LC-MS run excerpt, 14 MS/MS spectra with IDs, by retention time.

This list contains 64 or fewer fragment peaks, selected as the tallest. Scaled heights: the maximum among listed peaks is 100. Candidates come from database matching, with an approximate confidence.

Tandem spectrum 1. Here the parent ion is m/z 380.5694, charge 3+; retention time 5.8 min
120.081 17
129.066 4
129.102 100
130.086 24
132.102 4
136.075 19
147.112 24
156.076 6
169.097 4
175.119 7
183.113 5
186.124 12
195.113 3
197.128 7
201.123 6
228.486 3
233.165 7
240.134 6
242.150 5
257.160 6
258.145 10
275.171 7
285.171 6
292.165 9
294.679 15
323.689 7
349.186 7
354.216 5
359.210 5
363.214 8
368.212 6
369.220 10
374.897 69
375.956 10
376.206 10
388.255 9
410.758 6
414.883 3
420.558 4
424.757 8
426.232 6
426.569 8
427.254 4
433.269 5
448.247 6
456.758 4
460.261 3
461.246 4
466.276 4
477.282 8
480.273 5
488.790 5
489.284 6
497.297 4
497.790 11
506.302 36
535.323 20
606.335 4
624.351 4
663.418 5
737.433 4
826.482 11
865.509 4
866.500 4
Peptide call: KGKYKFLQK
Confidence: firm
Matched peaks: 120.08 (imm(F)); 129.10 (y(1)-H2O); 130.09 (y(1)-NH3); 136.08 (imm(Y)); 147.11 (y(1)); 169.10 (b(2)-NH3); 186.12 (b(2)); 242.15 (internal-LQ); 257.16 (y(2)-H2O); 258.15 (y(2)-NH3); 275.17 (y(2)); 292.17 (internal-KY); 294.68 (b(5)-NH3^2); 349.19 (internal-GKY); 368.21 (b(6)-NH3^2); 374.90 (p-NH3^3); 388.26 (y(3)); 424.76 (b(7)-NH3^2); 433.27 (b(7)^2); 477.28 (b(4)); 497.30 (b(8)^2); 497.79 (y(8)-NH3^2); 506.30 (y(8)^2); 535.32 (y(4)); 663.42 (y(5)); 826.48 (y(6))

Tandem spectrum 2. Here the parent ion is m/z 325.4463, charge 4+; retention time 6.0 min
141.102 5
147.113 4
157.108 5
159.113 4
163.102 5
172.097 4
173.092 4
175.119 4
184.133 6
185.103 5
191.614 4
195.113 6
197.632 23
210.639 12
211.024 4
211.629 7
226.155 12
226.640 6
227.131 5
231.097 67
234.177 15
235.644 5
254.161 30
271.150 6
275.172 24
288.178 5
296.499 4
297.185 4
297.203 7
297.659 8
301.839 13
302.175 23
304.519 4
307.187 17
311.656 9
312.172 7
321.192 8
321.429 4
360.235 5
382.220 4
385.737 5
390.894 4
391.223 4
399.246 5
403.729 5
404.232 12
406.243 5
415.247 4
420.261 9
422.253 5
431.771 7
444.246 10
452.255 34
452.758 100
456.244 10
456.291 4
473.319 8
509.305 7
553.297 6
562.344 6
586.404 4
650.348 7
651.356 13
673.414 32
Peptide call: RNKAENLLRGK
Confidence: good
Matched peaks: 147.11 (y(1)); 191.61 (b(3)-NH3^2); 226.64 (b(4)-H2O^2); 227.13 (b(4)-NH3^2); 235.64 (b(4)^2); 271.15 (b(2)); 321.19 (p-NH3^4); 360.24 (y(3)); 382.22 (b(3)-NH3); 399.25 (b(3)); 406.24 (y(7)-H2O^2); 415.25 (y(7)^2); 456.29 (y(4)-NH3); 473.32 (y(4)); 586.40 (y(5))

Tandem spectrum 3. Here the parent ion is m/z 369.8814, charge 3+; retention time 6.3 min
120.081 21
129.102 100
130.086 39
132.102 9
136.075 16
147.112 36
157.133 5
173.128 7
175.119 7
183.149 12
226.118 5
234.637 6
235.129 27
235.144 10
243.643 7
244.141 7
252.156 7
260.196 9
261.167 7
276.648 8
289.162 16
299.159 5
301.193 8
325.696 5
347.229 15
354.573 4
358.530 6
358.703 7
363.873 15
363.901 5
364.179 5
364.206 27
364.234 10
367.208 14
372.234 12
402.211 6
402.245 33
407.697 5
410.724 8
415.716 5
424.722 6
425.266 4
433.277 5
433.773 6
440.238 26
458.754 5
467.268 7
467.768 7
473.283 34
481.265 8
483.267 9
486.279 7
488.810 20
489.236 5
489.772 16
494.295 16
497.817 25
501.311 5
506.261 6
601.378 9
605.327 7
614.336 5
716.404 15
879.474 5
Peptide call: RSKNQFSLK
Confidence: firm
Matched peaks: 120.08 (imm(F)); 129.10 (y(1)-H2O); 130.09 (y(1)-NH3); 147.11 (y(1)); 234.64 (b(4)-H2O^2); 235.13 (b(4)-NH3^2); 243.64 (b(4)^2); 244.14 (b(2)); 260.20 (y(2)); 299.16 (b(5)-NH3^2); 347.23 (y(3)); 363.87 (p-H2O^3); 364.21 (p-NH3^3); 372.23 (b(3)); 415.72 (b(7)-H2O^2); 424.72 (b(7)^2); 481.27 (b(8)^2); 486.28 (b(4)); 494.30 (y(4)); 605.33 (y(5)-NH3); 614.34 (b(5))
Probably mixed in: KVYDKAINR, charge 3, m/z 369.55; its peaks: 175.12 (y(1)); 289.16 (y(2)); 402.25 (y(3)); 473.28 (y(4)); 506.26 (b(4)); 601.38 (y(5)); 716.40 (y(6))

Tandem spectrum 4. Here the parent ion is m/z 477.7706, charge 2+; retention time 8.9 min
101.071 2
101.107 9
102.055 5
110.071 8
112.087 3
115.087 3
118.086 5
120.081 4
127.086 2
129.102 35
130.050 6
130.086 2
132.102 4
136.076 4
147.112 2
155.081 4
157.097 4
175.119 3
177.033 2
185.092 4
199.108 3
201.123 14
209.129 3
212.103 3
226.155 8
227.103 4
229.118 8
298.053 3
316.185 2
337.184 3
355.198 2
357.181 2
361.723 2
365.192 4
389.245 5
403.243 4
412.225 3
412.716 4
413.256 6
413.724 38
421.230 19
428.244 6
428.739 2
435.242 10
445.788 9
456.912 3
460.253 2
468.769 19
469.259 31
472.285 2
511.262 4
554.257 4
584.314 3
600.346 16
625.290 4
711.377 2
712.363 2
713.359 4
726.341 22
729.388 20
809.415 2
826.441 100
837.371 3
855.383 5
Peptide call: KPEQRPSL
Confidence: firm
Matched peaks: 101.07 (imm(Q)); 101.11 (a(1)); 102.06 (imm(E)); 112.09 (imm(R-NH3)); 132.10 (y(1)); 157.10 (internal-PS-CO); 185.09 (internal-PS); 199.11 (internal-PE-CO); 201.12 (y(2)-H2O); 209.13 (b(2)-NH3); 226.16 (b(2)); 227.10 (internal-PE); 316.19 (y(3)); 337.18 (b(3)-H2O); 355.20 (b(3)); 412.23 (b(7)^2); 413.72 (y(7)^2); 468.77 (p-H2O^2); 469.26 (p-NH3^2); 472.29 (y(4)); 511.26 (internal-PEQR); 600.35 (y(5)); 711.38 (y(6)-H2O); 712.36 (y(6)-NH3); 729.39 (y(6)); 809.42 (y(7)-NH3); 826.44 (y(7))

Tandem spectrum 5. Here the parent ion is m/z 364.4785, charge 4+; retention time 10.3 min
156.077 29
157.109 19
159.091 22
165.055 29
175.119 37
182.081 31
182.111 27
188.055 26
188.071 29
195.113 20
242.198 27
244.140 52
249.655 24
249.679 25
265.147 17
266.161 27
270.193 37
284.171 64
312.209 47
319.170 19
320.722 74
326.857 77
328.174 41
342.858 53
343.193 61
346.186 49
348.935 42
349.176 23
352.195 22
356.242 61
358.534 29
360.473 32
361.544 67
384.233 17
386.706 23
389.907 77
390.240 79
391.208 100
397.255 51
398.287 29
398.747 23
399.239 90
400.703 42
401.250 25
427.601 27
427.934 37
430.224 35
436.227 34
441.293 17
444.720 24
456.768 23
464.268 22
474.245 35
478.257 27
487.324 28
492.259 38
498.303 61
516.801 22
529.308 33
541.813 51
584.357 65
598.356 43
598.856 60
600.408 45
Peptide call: RLKGAQTGRNLLK
Confidence: good
Matched peaks: 242.20 (a(2)); 270.19 (b(2)); 328.17 (internal-GRN); 361.54 (b(10)^3); 384.23 (internal-RNL); 398.29 (b(3)); 399.24 (b(11)^3); 401.25 (y(7)^2); 456.77 (y(8)-NH3^2); 487.32 (y(4)); 529.31 (y(10)^2); 541.81 (b(10)^2); 584.36 (y(11)-H2O^2); 598.36 (b(11)^2); 598.86 (b(11)^2 iso1)

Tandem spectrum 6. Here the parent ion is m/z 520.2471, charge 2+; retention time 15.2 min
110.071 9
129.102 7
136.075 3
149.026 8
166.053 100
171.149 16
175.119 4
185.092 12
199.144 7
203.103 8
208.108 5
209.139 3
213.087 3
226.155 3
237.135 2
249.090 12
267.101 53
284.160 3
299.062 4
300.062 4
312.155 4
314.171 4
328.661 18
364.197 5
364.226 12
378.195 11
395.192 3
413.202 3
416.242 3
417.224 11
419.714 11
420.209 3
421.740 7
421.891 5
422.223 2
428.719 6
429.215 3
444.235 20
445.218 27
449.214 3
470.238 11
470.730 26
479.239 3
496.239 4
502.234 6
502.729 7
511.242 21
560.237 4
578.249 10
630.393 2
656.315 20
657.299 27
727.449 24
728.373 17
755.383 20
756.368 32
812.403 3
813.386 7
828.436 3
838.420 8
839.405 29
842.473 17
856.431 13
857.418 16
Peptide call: QPVHPDVTM[+15.9949]
Confidence: good
Matched peaks: 110.07 (imm(H)); 166.05 (y(1)); 185.09 (internal-PD-CO); 203.10 (y(2)-CH4SO); 208.11 (b(2)-H2O); 209.14 (internal-VH-CO); 213.09 (internal-PD); 237.14 (internal-VH); 249.09 (y(2)-H2O); 267.10 (y(2)); 312.16 (internal-PDV); 328.66 (b(6)-H2O^2); 378.20 (b(7)-H2O^2); 413.20 (internal-PDVT); 428.72 (b(8)-H2O^2); 429.22 (b(8)-NH3^2); 444.24 (b(4)-H2O); 445.22 (b(4)-NH3); 449.21 (internal-VHPD); 511.24 (p-H2O^2); 560.24 (y(5)-H2O); 578.25 (y(5)); 656.32 (b(6)-H2O); 657.30 (b(6)-NH3); 755.38 (b(7)-H2O); 756.37 (b(7)-NH3); 856.43 (b(8)-H2O); 857.42 (b(8)-NH3)

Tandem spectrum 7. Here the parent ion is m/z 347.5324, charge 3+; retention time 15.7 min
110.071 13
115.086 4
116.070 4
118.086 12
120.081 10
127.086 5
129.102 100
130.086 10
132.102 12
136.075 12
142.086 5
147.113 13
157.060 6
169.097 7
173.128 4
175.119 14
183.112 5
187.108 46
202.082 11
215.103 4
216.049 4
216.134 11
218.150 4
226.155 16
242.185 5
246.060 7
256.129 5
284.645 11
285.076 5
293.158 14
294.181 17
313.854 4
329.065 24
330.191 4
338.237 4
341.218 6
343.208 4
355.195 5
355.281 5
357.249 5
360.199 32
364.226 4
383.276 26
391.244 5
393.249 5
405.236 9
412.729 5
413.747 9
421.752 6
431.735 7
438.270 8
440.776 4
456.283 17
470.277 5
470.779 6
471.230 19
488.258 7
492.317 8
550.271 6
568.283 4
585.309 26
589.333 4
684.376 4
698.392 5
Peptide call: DVKLPQGQR
Confidence: firm
Matched peaks: 175.12 (y(1)); 187.11 (a(2)); 215.10 (b(2)); 284.65 (y(5)-NH3^2); 293.16 (y(5)^2); 360.20 (y(3)); 405.24 (y(7)-NH3^2); 413.75 (y(7)^2); 438.27 (b(4)-H2O); 456.28 (b(4)); 471.23 (y(4)-NH3); 488.26 (y(4)); 568.28 (y(5)-NH3); 585.31 (y(5)); 698.39 (y(6))

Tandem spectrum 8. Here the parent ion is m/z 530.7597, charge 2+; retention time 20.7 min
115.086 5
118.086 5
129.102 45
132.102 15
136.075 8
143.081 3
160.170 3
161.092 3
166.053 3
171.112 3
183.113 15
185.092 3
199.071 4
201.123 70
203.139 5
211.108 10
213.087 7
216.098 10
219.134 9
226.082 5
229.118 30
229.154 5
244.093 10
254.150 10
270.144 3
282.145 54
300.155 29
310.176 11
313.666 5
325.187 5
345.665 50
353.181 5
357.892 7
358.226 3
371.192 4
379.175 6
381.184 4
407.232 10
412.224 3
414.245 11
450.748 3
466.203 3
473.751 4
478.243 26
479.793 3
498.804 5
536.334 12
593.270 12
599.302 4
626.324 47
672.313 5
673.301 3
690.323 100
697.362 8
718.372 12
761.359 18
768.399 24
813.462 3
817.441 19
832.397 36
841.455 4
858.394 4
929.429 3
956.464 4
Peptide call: EVAAPDVGRM[+15.9949]
Confidence: firm
Matched peaks: 115.09 (internal-AA-CO); 143.08 (internal-AA); 166.05 (y(1)); 171.11 (internal-VA); 185.09 (internal-PD-CO); 201.12 (a(2)); 211.11 (b(2)-H2O); 213.09 (internal-PD); 229.12 (b(2)); 282.15 (b(3)-H2O); 300.16 (b(3)); 313.67 (y(6)-CH4SO^2); 345.67 (y(6)^2); 353.18 (b(4)-H2O); 371.19 (b(4)); 379.18 (y(3)); 381.18 (y(7)^2); 414.25 (y(4)-CH4SO); 478.24 (y(4)); 593.27 (y(5)); 626.32 (y(6)-CH4SO); 672.31 (y(6)-H2O); 673.30 (y(6)-NH3); 690.32 (y(6)); 697.36 (y(7)-CH4SO); 761.36 (y(7)); 768.40 (y(8)-CH4SO); 832.40 (y(8))

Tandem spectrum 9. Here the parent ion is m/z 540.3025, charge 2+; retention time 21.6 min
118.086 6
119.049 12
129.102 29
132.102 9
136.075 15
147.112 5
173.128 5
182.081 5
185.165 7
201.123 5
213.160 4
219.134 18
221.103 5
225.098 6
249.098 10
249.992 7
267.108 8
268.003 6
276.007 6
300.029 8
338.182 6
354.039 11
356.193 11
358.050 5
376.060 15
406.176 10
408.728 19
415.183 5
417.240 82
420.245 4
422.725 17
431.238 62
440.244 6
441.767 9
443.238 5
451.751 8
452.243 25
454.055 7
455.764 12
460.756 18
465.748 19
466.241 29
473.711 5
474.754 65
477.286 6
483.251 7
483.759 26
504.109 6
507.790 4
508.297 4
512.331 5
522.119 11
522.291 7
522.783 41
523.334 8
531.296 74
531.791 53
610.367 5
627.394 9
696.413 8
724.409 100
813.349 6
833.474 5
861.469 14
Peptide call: GPRLVSNHSL
Confidence: firm
Matched peaks: 132.10 (y(1)); 185.17 (internal-LV-CO); 201.12 (y(2)-H2O); 213.16 (internal-LV); 219.13 (y(2)); 225.10 (internal-HS); 338.18 (y(3)-H2O); 356.19 (y(3)); 422.73 (b(8)-NH3^2); 431.24 (b(8)^2); 465.75 (b(9)-H2O^2); 466.24 (b(9)-NH3^2); 474.75 (b(9)^2); 523.33 (b(5)); 531.30 (p-H2O^2); 531.79 (p-NH3^2); 610.37 (b(6)); 696.41 (a(7)); 724.41 (b(7)); 833.47 (a(8)); 861.47 (b(8))

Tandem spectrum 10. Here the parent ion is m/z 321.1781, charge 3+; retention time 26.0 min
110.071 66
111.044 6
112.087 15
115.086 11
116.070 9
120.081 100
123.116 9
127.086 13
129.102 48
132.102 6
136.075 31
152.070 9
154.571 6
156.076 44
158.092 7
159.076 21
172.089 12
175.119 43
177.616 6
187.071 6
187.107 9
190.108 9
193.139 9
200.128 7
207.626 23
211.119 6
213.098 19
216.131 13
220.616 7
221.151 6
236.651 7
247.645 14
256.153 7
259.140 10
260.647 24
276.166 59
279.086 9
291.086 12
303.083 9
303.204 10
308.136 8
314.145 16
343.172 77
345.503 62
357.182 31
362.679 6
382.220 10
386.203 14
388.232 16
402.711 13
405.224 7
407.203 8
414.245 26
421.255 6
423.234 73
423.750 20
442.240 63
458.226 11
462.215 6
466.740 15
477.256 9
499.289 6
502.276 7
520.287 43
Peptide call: DARVPFTR
Confidence: firm
Matched peaks: 112.09 (imm(R-NH3)); 120.08 (imm(F)); 158.09 (y(1)-NH3); 159.08 (a(2)); 172.09 (b(3)^2); 175.12 (y(1)); 187.07 (b(2)); 259.14 (y(2)-NH3); 260.65 (y(4)^2); 276.17 (y(2)); 343.17 (b(3)); 388.23 (y(6)^2); 405.22 (y(3)-H2O); 414.25 (a(4)); 423.23 (y(3)); 423.75 (y(7)^2); 442.24 (b(4)); 502.28 (y(4)-H2O); 520.29 (y(4))

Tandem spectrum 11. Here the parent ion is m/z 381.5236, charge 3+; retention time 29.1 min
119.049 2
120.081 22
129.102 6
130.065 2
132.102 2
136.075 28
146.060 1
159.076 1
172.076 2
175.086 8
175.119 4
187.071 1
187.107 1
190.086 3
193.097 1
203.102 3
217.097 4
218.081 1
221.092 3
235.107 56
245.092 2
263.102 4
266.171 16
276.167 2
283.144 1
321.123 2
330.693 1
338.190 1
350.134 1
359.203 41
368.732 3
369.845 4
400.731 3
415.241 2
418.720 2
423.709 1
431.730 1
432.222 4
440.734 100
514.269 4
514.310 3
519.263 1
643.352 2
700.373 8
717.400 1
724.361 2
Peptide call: DFYGEVRTR
Confidence: firm
Matched peaks: 120.08 (imm(F)); 136.08 (imm(Y)); 159.08 (internal-GE-CO); 175.12 (y(1)); 187.07 (internal-GE); 193.10 (internal-YG-CO); 221.09 (internal-YG); 235.11 (a(2)); 245.09 (b(2)-H2O); 263.10 (b(2)); 266.17 (y(4)^2); 276.17 (y(2)); 330.69 (y(5)^2); 350.13 (internal-YGE); 359.20 (y(6)^2); 415.24 (y(3)-NH3); 431.73 (y(7)-H2O^2); 432.22 (y(7)-NH3^2); 440.73 (y(7)^2); 514.27 (y(8)^2); 514.31 (y(4)-NH3); 643.35 (y(5)-NH3); 700.37 (y(6)-NH3); 717.40 (y(6))

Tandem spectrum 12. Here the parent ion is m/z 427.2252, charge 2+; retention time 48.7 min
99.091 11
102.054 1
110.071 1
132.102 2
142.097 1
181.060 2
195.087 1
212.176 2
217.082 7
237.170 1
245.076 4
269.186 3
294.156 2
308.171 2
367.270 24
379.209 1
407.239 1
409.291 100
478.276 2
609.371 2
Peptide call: HGLIGEDL
Confidence: good
Matched peaks: 102.05 (imm(E)); 110.07 (imm(H)); 132.10 (y(1)); 195.09 (b(2)); 308.17 (b(3)); 478.28 (b(5))

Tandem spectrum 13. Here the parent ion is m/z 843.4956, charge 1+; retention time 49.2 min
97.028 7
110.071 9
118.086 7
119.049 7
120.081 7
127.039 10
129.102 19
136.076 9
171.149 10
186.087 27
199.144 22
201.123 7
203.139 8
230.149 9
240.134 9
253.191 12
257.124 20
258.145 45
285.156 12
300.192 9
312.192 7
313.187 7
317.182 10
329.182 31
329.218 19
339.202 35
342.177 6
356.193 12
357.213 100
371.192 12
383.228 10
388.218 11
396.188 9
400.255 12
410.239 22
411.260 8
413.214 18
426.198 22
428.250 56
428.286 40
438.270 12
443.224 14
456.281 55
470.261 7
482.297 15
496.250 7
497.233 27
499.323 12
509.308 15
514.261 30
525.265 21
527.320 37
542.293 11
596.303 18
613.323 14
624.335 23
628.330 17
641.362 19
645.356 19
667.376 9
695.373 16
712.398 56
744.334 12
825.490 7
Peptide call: VVTGVANAL
Confidence: firm
Matched peaks: 171.15 (a(2)); 186.09 (internal-AN); 199.14 (b(2)); 201.12 (internal-VT); 203.14 (y(2)); 240.13 (internal-VTG-H2O); 257.12 (internal-ANA); 258.15 (internal-VTG); 285.16 (internal-VAN); 300.19 (b(3)); 317.18 (y(3)); 329.18 (internal-TGVA); 329.22 (a(4)); 339.20 (b(4)-H2O); 342.18 (internal-GVAN); 356.19 (internal-VANA); 357.21 (b(4)); 371.19 (y(4)-NH3); 388.22 (y(4)); 428.29 (a(5)); 438.27 (b(5)-H2O); 456.28 (b(5)); 470.26 (y(5)-NH3); 499.32 (a(6)); 509.31 (b(6)-H2O); 527.32 (b(6)); 624.34 (b(7)-NH3); 628.33 (y(7)-NH3); 641.36 (b(7)); 645.36 (y(7)); 695.37 (b(8)-NH3); 712.40 (b(8)); 825.49 (p-H2O)

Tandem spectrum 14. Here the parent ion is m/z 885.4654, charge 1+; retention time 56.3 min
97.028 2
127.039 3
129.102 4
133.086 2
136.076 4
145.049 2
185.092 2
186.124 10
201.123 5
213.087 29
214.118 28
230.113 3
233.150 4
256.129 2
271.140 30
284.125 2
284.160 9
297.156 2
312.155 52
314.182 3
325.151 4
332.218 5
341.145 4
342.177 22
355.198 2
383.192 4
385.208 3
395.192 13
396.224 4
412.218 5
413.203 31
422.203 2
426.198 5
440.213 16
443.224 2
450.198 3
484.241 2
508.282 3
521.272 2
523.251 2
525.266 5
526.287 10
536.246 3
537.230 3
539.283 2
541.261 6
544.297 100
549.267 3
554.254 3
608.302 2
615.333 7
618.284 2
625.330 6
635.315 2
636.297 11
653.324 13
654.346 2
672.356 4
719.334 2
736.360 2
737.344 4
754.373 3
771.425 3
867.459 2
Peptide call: NVGAPDVTL
Confidence: firm
Matched peaks: 185.09 (internal-PD-CO); 186.12 (a(2)); 201.12 (internal-VT); 213.09 (internal-PD); 214.12 (b(2)); 233.15 (y(2)); 271.14 (b(3)); 284.13 (internal-APD); 312.16 (internal-PDV); 314.18 (a(4)); 325.15 (b(4)-NH3); 332.22 (y(3)); 341.15 (internal-GAPD); 342.18 (b(4)); 383.19 (internal-APDV); 413.20 (internal-PDVT); 422.20 (b(5)-NH3); 526.29 (y(5)-H2O); 536.25 (b(6)-H2O); 537.23 (b(6)-NH3); 544.30 (y(5)); 554.25 (b(6)); 615.33 (y(6)); 625.33 (a(7)); 635.32 (b(7)-H2O); 636.30 (b(7)-NH3); 653.32 (b(7)); 654.35 (y(7)-H2O); 672.36 (y(7)); 736.36 (b(8)-H2O); 737.34 (b(8)-NH3); 754.37 (b(8)); 771.43 (y(8)); 867.46 (p-H2O)

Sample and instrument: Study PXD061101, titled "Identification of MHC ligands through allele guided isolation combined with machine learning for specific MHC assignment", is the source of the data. Species of origin: Homo sapiens. Sample details: strain: LP-1; material: cell line MHC class I immunopeptides; extract: 20% acetonitrile C18 elution. Digestion protocol: none (no protease). Acquisition: HCD on Q Exactive.